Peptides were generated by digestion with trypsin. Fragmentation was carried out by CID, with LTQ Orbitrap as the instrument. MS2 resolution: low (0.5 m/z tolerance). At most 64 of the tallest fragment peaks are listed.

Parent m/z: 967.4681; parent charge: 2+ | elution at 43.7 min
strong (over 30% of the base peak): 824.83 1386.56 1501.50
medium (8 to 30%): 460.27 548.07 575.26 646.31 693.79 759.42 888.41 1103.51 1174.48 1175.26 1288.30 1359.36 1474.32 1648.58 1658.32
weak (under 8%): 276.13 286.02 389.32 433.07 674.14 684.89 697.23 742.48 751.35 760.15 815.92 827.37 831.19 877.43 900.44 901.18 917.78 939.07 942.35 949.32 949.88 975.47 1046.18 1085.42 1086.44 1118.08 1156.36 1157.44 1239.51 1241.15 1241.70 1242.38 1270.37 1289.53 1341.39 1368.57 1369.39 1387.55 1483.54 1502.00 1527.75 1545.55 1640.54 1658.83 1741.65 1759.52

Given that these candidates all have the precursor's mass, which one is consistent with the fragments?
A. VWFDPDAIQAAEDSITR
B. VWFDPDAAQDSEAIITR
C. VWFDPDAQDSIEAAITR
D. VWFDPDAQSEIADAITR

The answer is VWFDPDAQSEIADAITR, option D. Matched ions (b and y): 20 for A, 20 for B, 23 for C and 30 for D.

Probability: 99%
Marked peaks: y2 at 276.13; y3 at 389.32; y4 at 460.27; y5 at 575.26; y6 at 646.31; y7 at 759.42; y8 at 888.41; y9 at 975.47; y10 at 1103.51; y11 at 1174.48; y13 at 1386.56; y13^2 at 693.79; y14 at 1501.50; y14^2 at 751.35; y15 at 1648.58; y15^2 at 824.83; y16^2 at 917.78; b2 at 286.02; b3 at 433.07; b4 at 548.07; b6 at 760.15; b7 at 831.19; b9 at 1046.18; b10 at 1175.26; b11 at 1288.30; b12 at 1359.36; b13 at 1474.32; b14 at 1545.55; b15 at 1658.83; b16 at 1759.52; y10-18 at 1085.42; y13-18 at 1368.57; y13-18^2 at 684.89; y14-18 at 1483.54; y15-18^2 at 815.92; b8-17 at 942.35; b11-18 at 1270.37; b12-18 at 1341.39; b15-18 at 1640.54; b16-18 at 1741.65; y13 iso1 at 1387.55